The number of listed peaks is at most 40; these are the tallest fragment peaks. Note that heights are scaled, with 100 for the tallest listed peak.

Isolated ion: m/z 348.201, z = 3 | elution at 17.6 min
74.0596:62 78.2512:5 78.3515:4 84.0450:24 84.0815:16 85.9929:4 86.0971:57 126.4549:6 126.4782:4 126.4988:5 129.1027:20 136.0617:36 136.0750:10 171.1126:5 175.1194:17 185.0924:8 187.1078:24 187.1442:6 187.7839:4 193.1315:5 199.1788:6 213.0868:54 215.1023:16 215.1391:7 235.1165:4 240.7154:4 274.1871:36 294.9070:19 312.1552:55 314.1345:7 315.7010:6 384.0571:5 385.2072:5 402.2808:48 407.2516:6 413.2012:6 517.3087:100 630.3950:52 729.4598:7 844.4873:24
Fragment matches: 175.1194 = y1 +R, 274.1871 = y2 +V, 402.2808 = y3 +K, 517.3087 = y4 +N[+0.9840], 630.3950 = y5 +L, 315.7010 = y5^2, 729.4598 = y6 +V, 844.4873 = y7 +D, 314.1345 = b3 +TPD, 413.2012 = b4 +V, 385.2072 = b7^2 +LN[+0.9840]K, 193.1315 = y3-17^2, 74.0596 = a1, 171.1126 = a2, 185.0924 = internal-PD-28, 187.1078 = internal-DV-28, 213.0868 = internal-PD, 215.1023 = internal-DV, 312.1552 = internal-PDV, 84.0815 = imm K-17, 86.0971 = imm L/I
Ranked matches:
1. TPDVLN[+0.9840]KVR | 99%
Modified residues: deamidation on N6
Elemental formula: C45H79N13O15
Backbone bonds with an ion: 7 of 8
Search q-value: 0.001
Species: Sordaria macrospora
Measured neutral mass: 1041.581 Da

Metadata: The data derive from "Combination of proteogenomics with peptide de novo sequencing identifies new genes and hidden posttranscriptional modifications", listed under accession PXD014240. Sample from Sordaria macrospora. Sample conditions: strain: R19027 (wild type); genotype: wild type; genome: PRJNA391581; material: mycelium; time: 7 days; medium: BMM liquid medium; method: trypsin digestion, pH 8. Protein cleavage by trypsin.